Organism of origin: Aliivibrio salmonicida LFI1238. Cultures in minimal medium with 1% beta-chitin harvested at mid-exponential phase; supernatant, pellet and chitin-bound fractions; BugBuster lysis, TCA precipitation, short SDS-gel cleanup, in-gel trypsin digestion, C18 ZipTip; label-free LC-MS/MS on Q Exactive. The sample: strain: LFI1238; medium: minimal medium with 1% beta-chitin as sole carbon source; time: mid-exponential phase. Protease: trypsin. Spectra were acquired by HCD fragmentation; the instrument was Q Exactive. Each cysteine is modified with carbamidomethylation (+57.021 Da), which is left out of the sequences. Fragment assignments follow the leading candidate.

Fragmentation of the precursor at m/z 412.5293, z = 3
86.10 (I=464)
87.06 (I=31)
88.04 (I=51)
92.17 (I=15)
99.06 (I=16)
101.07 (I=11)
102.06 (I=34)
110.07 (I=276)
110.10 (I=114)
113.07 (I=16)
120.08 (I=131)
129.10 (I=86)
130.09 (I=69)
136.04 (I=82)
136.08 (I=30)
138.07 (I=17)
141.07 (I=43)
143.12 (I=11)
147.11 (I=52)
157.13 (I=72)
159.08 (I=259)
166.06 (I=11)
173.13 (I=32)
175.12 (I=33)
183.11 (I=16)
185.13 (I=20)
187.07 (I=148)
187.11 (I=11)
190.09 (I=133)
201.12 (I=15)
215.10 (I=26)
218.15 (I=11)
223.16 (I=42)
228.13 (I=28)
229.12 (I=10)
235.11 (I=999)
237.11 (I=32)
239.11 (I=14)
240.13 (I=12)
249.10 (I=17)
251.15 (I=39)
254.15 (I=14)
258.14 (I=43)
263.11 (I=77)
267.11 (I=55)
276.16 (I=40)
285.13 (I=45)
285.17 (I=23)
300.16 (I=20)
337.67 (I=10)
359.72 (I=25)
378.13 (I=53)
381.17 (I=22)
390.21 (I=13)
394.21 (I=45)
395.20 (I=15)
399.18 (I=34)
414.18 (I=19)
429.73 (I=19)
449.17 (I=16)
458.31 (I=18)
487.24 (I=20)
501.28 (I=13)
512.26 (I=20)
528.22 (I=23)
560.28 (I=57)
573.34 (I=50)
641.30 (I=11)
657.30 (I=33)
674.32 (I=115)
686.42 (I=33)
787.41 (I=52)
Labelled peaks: [(86.10, "imm. L/I"), (87.06, "imm. N"), (88.04, "imm. D"), (102.06, "imm. E"), (110.07, "imm. H"), (120.08, "imm. F"), (129.10, "y1-H2O"), (130.09, "y1-NH3"), (136.04, "a1"), (147.11, "y1"), (157.13, "int. AL-CO"), (159.08, "int. DA-CO"), (185.13, "int. AL"), (187.07, "int. DA"), (187.11, "int. VD-CO"), (215.10, "int. VD"), (228.13, "int. LN"), (235.11, "a2"), (239.11, "int. HE-CO"), (249.10, "int. HE-H2O"), (258.14, "y2-H2O"), (263.11, "b2"), (267.11, "int. HE"), (276.16, "y2"), (285.13, "int. FH"), (300.16, "int. DAL"), (337.67, "y5++"), (378.13, "b3"), (394.21, "y6++"), (395.20, "y3-H2O"), (399.18, "int. NFH"), (414.18, "int. FHE"), (429.73, "y7++"), (449.17, "b4"), (487.24, "y8++"), (512.26, "int. LNFH"), (528.22, "int. NFHE"), (560.28, "y4"), (657.30, "y5-NH3"), (674.32, "y5"), (787.41, "y6")]
Sequences that fit:
* M(diox)VDALNFHEK - fairly confident
Chemical formula: C53H82N14O18S | From protein: Thioredoxin peroxidase (VSAL_I2441, B6EK71) | Species: Aliivibrio salmonicida | Observed mass: 1234.566 Da